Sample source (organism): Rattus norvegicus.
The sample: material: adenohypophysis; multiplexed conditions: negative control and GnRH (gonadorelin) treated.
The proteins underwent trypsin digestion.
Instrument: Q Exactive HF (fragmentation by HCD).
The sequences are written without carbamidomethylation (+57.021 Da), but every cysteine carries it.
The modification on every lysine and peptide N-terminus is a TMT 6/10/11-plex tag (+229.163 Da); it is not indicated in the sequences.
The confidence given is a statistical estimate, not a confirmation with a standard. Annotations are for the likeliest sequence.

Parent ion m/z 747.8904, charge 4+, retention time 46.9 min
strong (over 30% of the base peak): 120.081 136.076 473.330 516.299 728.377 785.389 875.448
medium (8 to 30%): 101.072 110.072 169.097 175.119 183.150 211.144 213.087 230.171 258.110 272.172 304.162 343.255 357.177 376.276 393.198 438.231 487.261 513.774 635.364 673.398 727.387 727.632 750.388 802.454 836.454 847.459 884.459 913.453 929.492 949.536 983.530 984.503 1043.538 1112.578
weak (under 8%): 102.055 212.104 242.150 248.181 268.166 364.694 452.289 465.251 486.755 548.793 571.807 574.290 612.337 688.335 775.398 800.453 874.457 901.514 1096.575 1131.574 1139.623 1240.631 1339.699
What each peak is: y(1) at 175.119, y(4) at 487.261, y(5) at 574.290, y(6) at 688.335, y(7) at 785.389, y(7)^2 at 393.198, y(8) at 884.459, y(9) at 983.530, y(10) at 1112.578, y(11) at 1240.631, y(12) at 1339.699, b(3) at 516.299, b(5) at 728.377, b(6) at 875.448, b(8) at 1043.538, int(PA) at 169.097, int(NP) at 212.104, int(PD) at 213.087, int(QE) at 258.110, int(PAV) at 268.166, int(VQE) at 357.177, imm. Q at 101.072, imm. E at 102.055, imm. F at 120.081, imm. Y at 136.076, cleaved tag at 230.171
Likeliest peptide: TANPDFPAVSSGIYVQEVVPNSPSQR
Posterior probability: 0.99
Mods: only the fixed ones | Molecular formula: C129[13C]4H207N34[15N]O43 | Precursor mass error: +4.5 ppm | Measured neutral mass: 2987.532 Da | Order not fixed by the main ion series: T1-N3, P4-D5, P7-A8, V9-Y14, P23-Q25